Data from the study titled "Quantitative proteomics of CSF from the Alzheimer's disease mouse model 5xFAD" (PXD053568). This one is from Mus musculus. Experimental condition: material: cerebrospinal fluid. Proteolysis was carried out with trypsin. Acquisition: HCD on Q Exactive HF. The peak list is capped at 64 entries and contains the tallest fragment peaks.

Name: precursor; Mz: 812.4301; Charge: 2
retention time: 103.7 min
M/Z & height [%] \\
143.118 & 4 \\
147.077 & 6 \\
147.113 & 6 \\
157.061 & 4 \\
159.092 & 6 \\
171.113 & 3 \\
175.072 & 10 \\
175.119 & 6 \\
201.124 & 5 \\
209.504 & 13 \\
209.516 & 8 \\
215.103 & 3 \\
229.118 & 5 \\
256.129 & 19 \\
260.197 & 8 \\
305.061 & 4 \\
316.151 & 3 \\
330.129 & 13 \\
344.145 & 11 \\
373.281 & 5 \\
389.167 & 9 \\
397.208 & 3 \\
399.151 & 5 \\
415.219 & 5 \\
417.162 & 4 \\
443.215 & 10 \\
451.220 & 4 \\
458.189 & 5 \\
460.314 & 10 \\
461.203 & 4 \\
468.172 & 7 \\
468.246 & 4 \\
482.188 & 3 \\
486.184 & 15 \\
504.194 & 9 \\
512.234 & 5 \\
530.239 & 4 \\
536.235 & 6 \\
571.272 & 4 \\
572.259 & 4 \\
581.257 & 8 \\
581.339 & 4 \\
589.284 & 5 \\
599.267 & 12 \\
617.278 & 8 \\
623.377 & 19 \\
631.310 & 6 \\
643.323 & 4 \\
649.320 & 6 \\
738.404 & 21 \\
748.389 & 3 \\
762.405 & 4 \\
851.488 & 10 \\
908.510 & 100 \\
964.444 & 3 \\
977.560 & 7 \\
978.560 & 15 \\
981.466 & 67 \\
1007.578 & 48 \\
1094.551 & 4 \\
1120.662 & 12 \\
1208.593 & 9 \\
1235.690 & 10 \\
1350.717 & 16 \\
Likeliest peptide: SSVDDLVGIDYSLLK, 99%
Mods: none
Molecular formula: C72H118N16O26
Error: +3.3 ppm
Intensity explained: 63%
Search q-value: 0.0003
Protein: Phospholipid transfer protein (Pltp, P55065)
Residues: 207-221
Precursor neutral mass: 1622.846 Da
Residues whose order the peaks leave open: none
Fragment matches: int GI-CO (143.118) | a2 (147.077) | y1 (147.113) | b2-H2O (157.061) | int GI (171.113) | b2 (175.072) | int SL (201.124) | int VD (215.103) | int DL (229.118) | b3-H2O (256.129) | y2 (260.197) | int VDD (330.129) | int DDL (344.145) | y3 (373.281) | b4 (389.167) | int SVDD (417.162) | int VDDL (443.215) | y4 (460.314) | b5-H2O (486.184) | b5 (504.194) | a6 (589.284) | b6-H2O (599.267) | b6 (617.278) | y5 (623.377) | y6 (738.404) | y7 (851.488) | y8 (908.510) | y9 (1007.578) | y10 (1120.662) | y11 (1235.690) | y12 (1350.717)